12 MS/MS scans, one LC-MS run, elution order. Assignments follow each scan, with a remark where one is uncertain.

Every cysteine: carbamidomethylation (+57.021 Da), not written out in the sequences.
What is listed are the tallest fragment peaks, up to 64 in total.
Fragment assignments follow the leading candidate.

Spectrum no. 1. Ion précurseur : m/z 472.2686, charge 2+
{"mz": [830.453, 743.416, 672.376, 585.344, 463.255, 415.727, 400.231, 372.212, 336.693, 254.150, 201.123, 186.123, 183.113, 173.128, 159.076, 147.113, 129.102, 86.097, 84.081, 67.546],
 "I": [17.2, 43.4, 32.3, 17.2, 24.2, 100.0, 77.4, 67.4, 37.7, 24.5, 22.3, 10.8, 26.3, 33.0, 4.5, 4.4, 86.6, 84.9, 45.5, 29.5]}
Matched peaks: immonium K-NH3 84.081; immonium L/I 86.097; internal SA 159.076; a2 173.128; b2-H2O 183.113; internal GK 186.123; b2 201.123; b3-H2O 254.150; y7²⁺ 336.693; y8²⁺ 372.212; y4 400.231; y9²⁺ 415.727; y6 585.344; y7 672.376; y8 743.416; y9 830.453
Possible identities: {"LSASGKPAGR": 0.95}
Calculated mass: 942.5247 Da; Share of listed intensity explained: 82%; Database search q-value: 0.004; Organism: Pseudomonas putida; Measured neutral mass: 942.523 Da

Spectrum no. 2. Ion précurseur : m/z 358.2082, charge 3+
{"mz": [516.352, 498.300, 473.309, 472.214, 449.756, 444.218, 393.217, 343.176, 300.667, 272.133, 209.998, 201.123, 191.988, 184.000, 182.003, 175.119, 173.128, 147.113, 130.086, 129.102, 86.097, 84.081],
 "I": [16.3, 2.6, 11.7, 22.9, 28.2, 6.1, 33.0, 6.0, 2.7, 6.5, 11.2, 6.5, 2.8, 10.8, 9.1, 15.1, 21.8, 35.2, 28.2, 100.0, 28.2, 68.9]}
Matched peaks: immonium K-NH3 84.081; immonium L/I 86.097; y1-H2O 129.102; y1-NH3 130.086; y1 147.113; b2 272.133; b3 343.176; a4 444.218; y9-H2O²⁺ 449.756; b4 472.214; y5 473.309
Possible identities: {"RDAEKGGVLK": 0.90}
Calculated mass: 1071.6037 Da; Share of listed intensity explained: 72%; Measured neutral mass: 1071.603 Da

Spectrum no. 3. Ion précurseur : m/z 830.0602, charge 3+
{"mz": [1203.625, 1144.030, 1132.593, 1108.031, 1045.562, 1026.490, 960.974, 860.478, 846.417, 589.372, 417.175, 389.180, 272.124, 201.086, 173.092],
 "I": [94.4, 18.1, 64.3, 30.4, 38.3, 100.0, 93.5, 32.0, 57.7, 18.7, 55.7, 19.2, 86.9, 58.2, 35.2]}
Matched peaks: a2 173.092; b2 201.086; internal GVD 272.124; y6 589.372; y17²⁺ 846.417; y9 860.478; y19²⁺ 960.974; y11 1045.562; y12 1132.593; y13 1203.625
Possible identities: {"EAGYM(+15.99)TQCTQVASGQGVDAATAKK": 0.90}
Calculated mass: 2487.1370 Da; Share of listed intensity explained: 72%; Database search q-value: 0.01; Measured neutral mass: 2487.159 Da

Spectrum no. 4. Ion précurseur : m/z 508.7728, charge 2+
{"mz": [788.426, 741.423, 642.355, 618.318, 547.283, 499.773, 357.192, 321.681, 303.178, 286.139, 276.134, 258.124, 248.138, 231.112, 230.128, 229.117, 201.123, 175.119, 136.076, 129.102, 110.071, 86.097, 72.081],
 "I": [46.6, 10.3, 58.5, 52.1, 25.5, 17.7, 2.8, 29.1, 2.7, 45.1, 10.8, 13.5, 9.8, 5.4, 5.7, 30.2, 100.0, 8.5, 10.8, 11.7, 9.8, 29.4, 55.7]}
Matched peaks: immonium L/I 86.097; y1 175.119; a2 201.123; b2 229.117; b3 286.139; y5 547.283; y6 618.318; y8 788.426
Possible identities: {"DLGLATEAAR": 0.90}
Calculated mass: 1015.5298 Da; Share of listed intensity explained: 57%; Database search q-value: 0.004; Organism: Pseudomonas putida; Measured neutral mass: 1015.531 Da

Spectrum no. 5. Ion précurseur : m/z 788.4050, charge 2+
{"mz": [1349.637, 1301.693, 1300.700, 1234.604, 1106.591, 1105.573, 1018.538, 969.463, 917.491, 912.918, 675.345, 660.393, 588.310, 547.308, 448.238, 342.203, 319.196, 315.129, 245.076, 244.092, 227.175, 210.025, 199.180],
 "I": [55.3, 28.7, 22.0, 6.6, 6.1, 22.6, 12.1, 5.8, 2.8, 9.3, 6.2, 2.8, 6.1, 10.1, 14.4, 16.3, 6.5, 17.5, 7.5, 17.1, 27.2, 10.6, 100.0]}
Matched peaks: a2 199.180; b2 227.175; internal DE 245.076; b3 342.203; y9 1018.538; y10 1105.573; y11 1234.604; y12 1349.637
Possible identities: {"LLDESLPSNTLM(+15.99)AR": 0.90}
Calculated mass: 1574.7974 Da; Share of listed intensity explained: 60%; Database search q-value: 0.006; Measured neutral mass: 1574.795 Da

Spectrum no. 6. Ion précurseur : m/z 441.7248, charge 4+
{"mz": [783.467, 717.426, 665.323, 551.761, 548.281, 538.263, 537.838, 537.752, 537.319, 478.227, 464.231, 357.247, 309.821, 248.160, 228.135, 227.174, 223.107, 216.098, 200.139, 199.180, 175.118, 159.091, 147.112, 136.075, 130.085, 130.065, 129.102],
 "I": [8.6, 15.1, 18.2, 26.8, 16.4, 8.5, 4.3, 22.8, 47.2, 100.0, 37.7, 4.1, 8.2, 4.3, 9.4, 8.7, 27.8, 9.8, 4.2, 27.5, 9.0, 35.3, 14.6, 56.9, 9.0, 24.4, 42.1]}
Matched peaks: no assignments
Possible identities: no confident match
Measured neutral mass: 1762.870 Da

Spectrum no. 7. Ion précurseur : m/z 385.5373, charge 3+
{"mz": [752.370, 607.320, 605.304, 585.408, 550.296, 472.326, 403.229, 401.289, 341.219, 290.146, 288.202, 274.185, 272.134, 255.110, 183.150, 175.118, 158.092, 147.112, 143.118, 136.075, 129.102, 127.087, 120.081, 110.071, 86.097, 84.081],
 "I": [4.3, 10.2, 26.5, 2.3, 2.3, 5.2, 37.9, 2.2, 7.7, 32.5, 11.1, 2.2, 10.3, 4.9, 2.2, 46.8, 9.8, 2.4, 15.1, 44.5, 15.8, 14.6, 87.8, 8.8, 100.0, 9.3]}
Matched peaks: immonium L/I 86.097; immonium F 120.081; immonium Y 136.075; y1-NH3 158.092; y1 175.118; b2-NH3 255.110; b2 272.134; y2 290.146; y3 403.229; y4 550.296; b5 605.304; y5 607.320; b6 752.370
Possible identities: {"DRLYGFIDR": 0.95}
Calculated mass: 1153.5880 Da; Share of listed intensity explained: 81%; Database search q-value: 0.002; Organism: Pseudomonas putida; Measured neutral mass: 1153.590 Da

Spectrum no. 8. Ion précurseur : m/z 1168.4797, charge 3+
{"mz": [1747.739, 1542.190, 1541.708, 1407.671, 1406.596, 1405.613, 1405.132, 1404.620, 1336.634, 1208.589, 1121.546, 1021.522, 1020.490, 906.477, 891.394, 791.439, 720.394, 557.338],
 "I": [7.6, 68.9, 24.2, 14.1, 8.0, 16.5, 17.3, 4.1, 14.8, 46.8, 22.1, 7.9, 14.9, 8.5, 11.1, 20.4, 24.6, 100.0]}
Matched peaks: no assignments
Possible identities: not identified
Measured neutral mass: 3502.417 Da

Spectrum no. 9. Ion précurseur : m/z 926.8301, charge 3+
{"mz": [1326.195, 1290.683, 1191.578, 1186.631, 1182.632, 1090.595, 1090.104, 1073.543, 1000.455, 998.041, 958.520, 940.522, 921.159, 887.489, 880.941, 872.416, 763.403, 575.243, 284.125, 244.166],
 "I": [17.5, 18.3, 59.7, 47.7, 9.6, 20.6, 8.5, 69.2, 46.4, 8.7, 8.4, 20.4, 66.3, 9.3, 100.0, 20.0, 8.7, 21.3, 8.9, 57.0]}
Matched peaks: no assignments
Possible identities: unidentified
Measured neutral mass: 2777.468 Da

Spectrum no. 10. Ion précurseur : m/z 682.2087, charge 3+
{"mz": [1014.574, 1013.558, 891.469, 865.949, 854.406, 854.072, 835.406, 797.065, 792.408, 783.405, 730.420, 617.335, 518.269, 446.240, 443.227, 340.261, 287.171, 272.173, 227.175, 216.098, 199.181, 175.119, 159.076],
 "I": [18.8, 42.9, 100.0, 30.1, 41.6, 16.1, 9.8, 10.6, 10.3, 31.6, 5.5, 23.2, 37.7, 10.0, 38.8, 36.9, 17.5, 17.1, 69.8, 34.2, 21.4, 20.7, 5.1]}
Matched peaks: no assignments
Possible identities: no reliable match
Measured neutral mass: 2043.604 Da

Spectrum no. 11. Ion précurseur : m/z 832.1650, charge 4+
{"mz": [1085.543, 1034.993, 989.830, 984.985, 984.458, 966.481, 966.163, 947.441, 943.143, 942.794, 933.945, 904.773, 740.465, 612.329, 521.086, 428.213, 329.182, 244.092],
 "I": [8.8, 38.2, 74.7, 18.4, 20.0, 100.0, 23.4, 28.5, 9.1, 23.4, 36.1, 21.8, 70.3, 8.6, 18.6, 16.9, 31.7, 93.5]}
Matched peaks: no assignments
Possible identities: not identified
Measured neutral mass: 3324.631 Da

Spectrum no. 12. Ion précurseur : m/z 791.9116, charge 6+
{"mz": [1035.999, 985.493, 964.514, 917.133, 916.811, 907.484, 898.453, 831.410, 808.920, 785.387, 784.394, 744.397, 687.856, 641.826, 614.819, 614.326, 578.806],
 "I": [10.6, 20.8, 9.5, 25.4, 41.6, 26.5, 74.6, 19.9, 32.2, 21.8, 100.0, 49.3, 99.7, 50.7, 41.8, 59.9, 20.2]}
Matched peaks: no assignments
Possible identities: none found
Measured neutral mass: 4745.426 Da

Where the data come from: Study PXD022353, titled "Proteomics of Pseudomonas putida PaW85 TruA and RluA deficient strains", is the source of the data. Source organism: Pseudomonas putida KT2440. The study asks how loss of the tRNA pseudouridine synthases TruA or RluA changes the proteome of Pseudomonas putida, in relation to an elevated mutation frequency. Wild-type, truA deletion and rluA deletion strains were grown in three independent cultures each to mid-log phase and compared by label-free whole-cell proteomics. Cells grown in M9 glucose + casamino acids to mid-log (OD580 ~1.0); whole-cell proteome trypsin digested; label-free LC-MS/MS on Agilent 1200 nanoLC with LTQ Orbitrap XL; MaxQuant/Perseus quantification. The sample: strain: PaW85 (KT2440 isogenic); material: whole cells; genotype: truA deletion; medium: M9 glucose + casamino acids; time: mid-log phase. Proteins were subjected to digestion with trypsin. The measurements were made on LTQ Orbitrap XL.